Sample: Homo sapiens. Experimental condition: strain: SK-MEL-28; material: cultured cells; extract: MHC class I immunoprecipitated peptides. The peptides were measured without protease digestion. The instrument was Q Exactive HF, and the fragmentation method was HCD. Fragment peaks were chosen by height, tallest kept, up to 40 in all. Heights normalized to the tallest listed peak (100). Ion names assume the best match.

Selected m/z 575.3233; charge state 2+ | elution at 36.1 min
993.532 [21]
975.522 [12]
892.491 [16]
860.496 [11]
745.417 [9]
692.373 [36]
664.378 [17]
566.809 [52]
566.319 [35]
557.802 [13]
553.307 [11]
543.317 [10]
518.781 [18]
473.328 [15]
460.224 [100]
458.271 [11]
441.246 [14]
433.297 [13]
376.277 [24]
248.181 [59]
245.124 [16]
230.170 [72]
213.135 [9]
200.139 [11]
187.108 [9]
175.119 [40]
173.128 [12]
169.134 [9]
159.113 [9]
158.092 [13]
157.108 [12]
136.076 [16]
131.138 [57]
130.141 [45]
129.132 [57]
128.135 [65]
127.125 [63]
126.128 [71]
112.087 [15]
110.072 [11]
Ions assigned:
mz,ion
175.119,y1
458.271,y4
745.417,y7
892.491,y8
993.532,y9
692.373,b6
975.522,b9
157.108,y1-H2O
158.092,y1-NH3
245.124,y2-NH3
441.246,y4-NH3
664.378,a6
566.319,precursor-H2O²⁺
566.809,precursor-NH3²⁺
112.087,imm(R-NH3)
Proposed peptide: RTFSSIPVSR
ID confidence: 99%
Other candidates: nothing close
Elemental formula: C50H84N16O15 | Intensity explained: 29% | Backbone bonds with an ion: 5 of 9 | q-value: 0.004 | Protein's organism: Homo sapiens | Precursor neutral mass: 1148.632 Da